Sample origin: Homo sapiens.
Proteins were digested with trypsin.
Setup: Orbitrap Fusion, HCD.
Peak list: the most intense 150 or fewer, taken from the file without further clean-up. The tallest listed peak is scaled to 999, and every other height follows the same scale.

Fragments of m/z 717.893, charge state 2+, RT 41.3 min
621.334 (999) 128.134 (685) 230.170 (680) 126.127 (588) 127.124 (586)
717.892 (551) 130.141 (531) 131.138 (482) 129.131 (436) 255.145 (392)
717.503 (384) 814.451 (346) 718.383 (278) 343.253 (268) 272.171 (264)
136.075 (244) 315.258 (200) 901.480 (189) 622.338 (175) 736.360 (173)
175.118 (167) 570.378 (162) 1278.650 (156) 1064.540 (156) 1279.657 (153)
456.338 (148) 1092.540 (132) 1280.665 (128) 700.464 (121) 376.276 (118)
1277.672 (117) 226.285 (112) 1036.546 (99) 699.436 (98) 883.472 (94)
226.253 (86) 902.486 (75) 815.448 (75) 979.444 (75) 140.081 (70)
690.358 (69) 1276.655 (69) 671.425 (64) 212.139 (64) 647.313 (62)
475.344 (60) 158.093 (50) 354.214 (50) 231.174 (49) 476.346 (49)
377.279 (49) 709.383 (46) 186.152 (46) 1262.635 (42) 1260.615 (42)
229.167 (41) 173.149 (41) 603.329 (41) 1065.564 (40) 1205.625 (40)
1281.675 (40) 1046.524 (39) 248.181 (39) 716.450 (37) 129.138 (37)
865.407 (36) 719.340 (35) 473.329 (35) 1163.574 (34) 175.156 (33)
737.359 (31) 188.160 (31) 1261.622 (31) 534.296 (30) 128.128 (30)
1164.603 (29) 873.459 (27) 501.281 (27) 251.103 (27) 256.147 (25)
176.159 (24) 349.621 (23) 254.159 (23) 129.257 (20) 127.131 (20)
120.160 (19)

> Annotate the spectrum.
621.334 -> y5 | 128.134 -> tag reporter | 230.170 -> intact tag | 126.127 -> tag reporter | 127.124 -> tag reporter | 717.892 -> parent²⁺ | 130.141 -> tag reporter | 131.138 -> tag reporter | 129.131 -> tag reporter | 255.145 -> y2-NH3 | 814.451 -> b5 | 343.253 -> b1 | 272.171 -> y2 | 136.075 -> Y immonium | 315.258 -> a1 | 901.480 -> b6 | 622.338 -> y5 iso1 | 736.360 -> y6 | 175.118 -> y1 | 570.378 -> b3 | 1064.540 -> b7 | 456.338 -> b2 | 1092.540 -> y9 | 1036.546 -> a7 | 883.472 -> b6-H2O | 902.486 -> b6 iso1 | 815.448 -> b5 iso1 | 979.444 -> y8 | 158.093 -> y1-NH3 | 354.214 -> y3-NH3 | 231.174 -> intact tag iso1 | 709.383 -> parent-NH3²⁺ | 603.329 -> y5-H2O | 1046.524 -> b7-H2O | 129.138 -> tag reporter | 865.407 -> y7 | 737.359 -> y6 iso1 | 534.296 -> y4 | 128.128 -> tag reporter | 251.103 -> int(SY) | 256.147 -> y2-NH3 iso1 | 254.159 -> y2-H2O | 127.131 -> tag reporter

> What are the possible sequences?
[TMT6plex]-LLNEN[Deamidated]SYVPR
Certainty: 99%
Also possible: -

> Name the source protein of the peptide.
Transferrin receptor protein 1 (TFRC, P02786), residues 146 to 155.